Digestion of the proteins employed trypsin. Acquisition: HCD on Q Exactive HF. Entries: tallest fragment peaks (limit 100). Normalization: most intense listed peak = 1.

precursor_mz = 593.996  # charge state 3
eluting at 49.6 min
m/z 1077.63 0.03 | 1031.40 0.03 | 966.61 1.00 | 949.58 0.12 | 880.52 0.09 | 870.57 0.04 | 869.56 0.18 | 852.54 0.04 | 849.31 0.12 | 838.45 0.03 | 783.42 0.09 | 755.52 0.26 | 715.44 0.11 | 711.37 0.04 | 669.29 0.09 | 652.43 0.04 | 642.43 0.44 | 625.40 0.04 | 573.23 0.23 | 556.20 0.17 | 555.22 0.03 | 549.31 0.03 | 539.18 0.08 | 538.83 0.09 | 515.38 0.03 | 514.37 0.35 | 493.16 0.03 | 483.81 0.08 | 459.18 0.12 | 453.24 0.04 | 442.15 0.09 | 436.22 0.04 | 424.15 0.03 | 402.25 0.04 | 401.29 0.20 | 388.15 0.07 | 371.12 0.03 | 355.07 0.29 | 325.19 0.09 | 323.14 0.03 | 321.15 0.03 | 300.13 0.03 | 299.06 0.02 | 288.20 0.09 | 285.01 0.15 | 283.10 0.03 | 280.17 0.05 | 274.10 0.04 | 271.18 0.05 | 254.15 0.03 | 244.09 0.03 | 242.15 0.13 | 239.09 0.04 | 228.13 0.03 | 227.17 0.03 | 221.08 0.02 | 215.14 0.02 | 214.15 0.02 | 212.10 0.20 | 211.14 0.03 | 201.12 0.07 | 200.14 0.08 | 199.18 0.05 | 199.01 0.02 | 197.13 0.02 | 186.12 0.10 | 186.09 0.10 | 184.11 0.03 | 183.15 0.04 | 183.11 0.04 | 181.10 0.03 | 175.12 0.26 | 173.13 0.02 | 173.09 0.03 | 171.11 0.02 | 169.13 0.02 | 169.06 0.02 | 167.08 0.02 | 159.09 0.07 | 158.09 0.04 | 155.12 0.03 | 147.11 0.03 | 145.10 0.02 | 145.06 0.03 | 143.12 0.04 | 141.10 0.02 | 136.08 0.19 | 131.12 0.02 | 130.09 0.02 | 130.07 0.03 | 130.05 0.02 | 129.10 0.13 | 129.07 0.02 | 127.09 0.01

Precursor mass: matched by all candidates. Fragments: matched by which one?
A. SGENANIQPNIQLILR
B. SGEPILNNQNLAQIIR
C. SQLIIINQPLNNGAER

Choice A, SGENANIQPNIQLILR. Matched b and y ions: 14 for A, 6 for B and 1 for C.

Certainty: 99%
Peaks accounted for: {"y1": 175.12, "y2": 288.20, "y3": 401.29, "y4": 514.37, "y5": 642.43, "y6": 755.52, "y7": 869.56, "y8": 966.61, "y8++": 483.81, "b2": 145.06, "b3": 274.10, "b4": 388.15, "b5": 459.18, "b6": 573.23, "y1-NH3": 158.09, "y2-NH3": 271.18, "y5-NH3": 625.40, "y7-NH3": 852.54, "y8-NH3": 949.58, "b4-NH3": 371.12, "b5-NH3": 442.15, "b6-H2O": 555.22, "b6-NH3": 556.20, "b7-NH3": 669.29, "PN-CO internal": 184.11, "NA internal": 186.09, "LI-CO internal": 199.18, "NI-CO internal": 200.14, "PN internal": 212.10, "IQ-CO internal": 214.15, "LI internal": 227.17, "NI internal": 228.13, "IQ internal": 242.15, "EN internal": 244.09, "NAN internal": 300.13, "PNI internal": 325.19}